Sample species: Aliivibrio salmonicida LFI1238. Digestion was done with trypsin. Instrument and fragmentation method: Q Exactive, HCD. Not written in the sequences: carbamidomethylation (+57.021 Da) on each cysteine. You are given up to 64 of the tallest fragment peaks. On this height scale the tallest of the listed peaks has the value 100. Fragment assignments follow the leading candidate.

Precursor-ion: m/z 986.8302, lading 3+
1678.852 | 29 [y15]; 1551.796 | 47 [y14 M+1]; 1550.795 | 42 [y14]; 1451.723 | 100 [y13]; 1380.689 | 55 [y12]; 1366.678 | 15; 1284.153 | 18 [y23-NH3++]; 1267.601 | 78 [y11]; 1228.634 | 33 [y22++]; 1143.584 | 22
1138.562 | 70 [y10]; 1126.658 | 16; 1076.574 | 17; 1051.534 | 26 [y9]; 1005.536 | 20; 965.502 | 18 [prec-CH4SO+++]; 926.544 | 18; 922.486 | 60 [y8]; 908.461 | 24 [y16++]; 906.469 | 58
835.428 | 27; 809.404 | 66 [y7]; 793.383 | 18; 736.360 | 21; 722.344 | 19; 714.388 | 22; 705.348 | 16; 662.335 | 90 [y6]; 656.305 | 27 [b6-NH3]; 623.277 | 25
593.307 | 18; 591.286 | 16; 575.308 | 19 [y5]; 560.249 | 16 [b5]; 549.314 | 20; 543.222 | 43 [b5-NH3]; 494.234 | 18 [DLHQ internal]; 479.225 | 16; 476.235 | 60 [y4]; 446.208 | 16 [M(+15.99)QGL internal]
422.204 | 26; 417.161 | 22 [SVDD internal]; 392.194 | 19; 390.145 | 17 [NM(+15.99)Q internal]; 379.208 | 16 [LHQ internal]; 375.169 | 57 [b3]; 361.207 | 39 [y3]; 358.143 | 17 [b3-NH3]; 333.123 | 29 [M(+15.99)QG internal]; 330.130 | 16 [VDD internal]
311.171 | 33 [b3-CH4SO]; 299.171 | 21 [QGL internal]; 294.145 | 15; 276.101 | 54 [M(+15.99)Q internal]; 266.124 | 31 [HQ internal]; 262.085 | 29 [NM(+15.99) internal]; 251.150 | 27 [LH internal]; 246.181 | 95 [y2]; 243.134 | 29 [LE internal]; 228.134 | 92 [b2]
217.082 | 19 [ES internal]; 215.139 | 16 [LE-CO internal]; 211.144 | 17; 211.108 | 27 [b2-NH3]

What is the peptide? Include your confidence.
LNM(+15.99)QGLLEDLHQVAIESELFSVDDVK
How sure: 0.99

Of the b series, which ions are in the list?
b2, b3 and b5.

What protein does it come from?
5-carboxymethyl-2-hydroxymuconate isomerase (hpcD, B6EPL5), residues 17 to 42.